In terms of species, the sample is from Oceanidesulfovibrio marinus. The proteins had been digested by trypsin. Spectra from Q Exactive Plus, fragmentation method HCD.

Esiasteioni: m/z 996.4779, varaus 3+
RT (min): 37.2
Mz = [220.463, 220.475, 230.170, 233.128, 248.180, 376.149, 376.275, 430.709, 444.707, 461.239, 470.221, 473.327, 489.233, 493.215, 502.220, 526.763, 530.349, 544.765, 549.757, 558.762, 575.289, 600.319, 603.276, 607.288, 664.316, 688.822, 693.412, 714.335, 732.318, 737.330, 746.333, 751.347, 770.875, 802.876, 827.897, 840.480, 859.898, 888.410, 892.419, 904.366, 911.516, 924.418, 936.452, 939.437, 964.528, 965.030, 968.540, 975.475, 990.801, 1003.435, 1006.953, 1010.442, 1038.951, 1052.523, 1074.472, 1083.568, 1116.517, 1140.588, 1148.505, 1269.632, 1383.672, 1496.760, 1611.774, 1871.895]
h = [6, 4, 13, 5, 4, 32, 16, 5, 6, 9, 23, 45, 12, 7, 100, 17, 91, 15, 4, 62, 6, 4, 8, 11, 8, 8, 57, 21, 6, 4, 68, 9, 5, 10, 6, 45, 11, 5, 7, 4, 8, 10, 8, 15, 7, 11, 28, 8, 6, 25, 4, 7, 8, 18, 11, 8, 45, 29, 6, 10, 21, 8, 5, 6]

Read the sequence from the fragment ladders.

The precursor appears at m/z 996.4779 with charge 3+; its neutral mass is 2986.412 Da.

With water plus a proton (19.018) as the starting point, the y ladder from the C-terminus reads:
y1 376.275: +357.257 = K(+229.16)
y2 473.327: +97.052 = P
y3 530.349: +57.022 = G
y4 693.412: +163.063 = Y
y5 840.480: +147.068 = F
y6 911.516: +71.036 = A
y7 968.540: +57.024 = G
y8 1083.568: +115.028 = D
y9 1140.588: +57.020 = G
y10 1269.632: +129.044 = E
y11 1383.672: +114.040 = N
y12 1496.760: +113.088 = L/I
y13 1611.774: +115.014 = D
y15 1871.895: +260.121 = a gap consistent with L/I + M(+15.99), or P + Y
Between the last y ion and the whole peptide (MH+): 1115.52 = an open gap

b series | from N-terminus | start H+ (1.007):
b 664.316: +663.309 = an open gap
b 751.347: +87.031 = S
b 888.410: +137.063 = H
b 1003.435: +115.025 = D
b 1116.517: +113.082 = L/I

Partial sequence: {663.309}SHDL{260.121}DLNEGDGAFYGPK(tmt). L is written for L/I.

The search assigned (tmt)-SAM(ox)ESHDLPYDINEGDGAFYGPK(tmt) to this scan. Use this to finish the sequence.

663.309 = (tmt)-SAM(ox)E (calculated 663.310)
260.121 = PY (calculated 260.116)
The whole peptide comes to 2986.406 Da, against 2986.412 measured.

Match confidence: firm, 99%
Marked peaks: y1 +K(tmt) = 376.275, y2 +P = 473.327, y3 +G = 530.349, y4 +Y = 693.412, y5 +F = 840.480, y6 +A = 911.516, y7 +G = 968.540, y8 +D = 1083.568, y9 +G = 1140.588, y10 +E = 1269.632, y11 +N = 1383.672, y12 +I = 1496.760, y13 +D = 1611.774, y15 +PY = 1871.895, y15(2+) = 936.452, b4 = 664.316, b5 +S = 751.347, b6 +H = 888.410, b6(2+) = 444.707, b7 +D = 1003.435, b7(2+) = 502.220, b8 +L = 1116.517, b8(2+) = 558.762, b9(2+) +P = 607.288, b10(2+) +Y = 688.822, b11(2+) +D = 746.333, b12(2+) +I = 802.876, b13(2+) +N = 859.898, b14(2+) +E = 924.418, b16(2+) +GD = 1010.442, b17(2+) +G = 1038.951, b18(2+) +A = 1074.472, b4-64 = 600.319, b7-64 = 939.437, b7-18(2+) = 493.215, b8-64 = 1052.523, b8-18(2+) = 549.757, b11-18(2+) = 737.330, p-17(3+) = 990.801, internal PYD = 376.149, internal DLPY = 489.233, internal PYDIN = 603.276, internal PYDINE = 732.318, tag ion = 230.170